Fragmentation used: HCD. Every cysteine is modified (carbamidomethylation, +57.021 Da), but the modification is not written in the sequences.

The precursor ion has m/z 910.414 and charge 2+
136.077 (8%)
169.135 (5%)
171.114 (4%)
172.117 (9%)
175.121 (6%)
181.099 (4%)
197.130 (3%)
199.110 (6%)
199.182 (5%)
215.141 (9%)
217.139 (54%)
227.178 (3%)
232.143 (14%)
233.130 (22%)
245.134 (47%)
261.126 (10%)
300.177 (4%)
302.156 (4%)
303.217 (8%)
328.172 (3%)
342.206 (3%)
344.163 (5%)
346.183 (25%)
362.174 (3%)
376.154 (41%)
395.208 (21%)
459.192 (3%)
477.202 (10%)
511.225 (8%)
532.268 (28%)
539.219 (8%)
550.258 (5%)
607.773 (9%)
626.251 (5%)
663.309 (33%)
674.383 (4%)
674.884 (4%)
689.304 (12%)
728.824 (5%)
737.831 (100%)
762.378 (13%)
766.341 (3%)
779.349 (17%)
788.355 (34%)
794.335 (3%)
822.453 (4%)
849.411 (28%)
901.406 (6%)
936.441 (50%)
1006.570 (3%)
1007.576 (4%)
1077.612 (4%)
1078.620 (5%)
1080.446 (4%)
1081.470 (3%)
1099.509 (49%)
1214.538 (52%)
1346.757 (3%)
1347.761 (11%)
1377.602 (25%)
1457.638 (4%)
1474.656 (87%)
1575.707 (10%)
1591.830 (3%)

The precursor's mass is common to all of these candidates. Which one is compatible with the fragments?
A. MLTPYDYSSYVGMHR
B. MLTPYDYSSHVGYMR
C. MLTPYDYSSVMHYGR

C, sequence MLTPYDYSSVMHYGR.

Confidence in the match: 0.99
Peak assignments: y12 2+ (737.831), y12 (1474.656), a2 (217.139), y10 (1214.538), y8 (936.441), y9 (1099.509), b2 (245.134), int(PYD) (376.154), y13 2+ (788.355), y5 (663.309), y7 (849.411), y4 (532.268), y11 (1377.602), b3 (346.183), int(PY-CO) (233.130), y3 (395.208), y13-H2O 2+ (779.349), y2 (232.143), y6 (762.378), y11 2+ (689.304), y13 (1575.707), int(PY) (261.126), int(TPYD) (477.202), y10 2+ (607.773), int(LT) (215.141), immonium Y (136.077), int(PYDY) (539.219), int(TP) (199.110), p-H2O 2+ (901.406), y1 (175.121), y12-H2O 2+ (728.824), y9 2+ (550.258), int(PYDYS) (626.251), int(TPY-H2O) (344.163), int(TP-CO) (171.114), int(TP-H2O) (181.099), y12-NH3 (1457.638), int(LT-H2O) (197.130), b3-H2O (328.172), int(TPY) (362.174)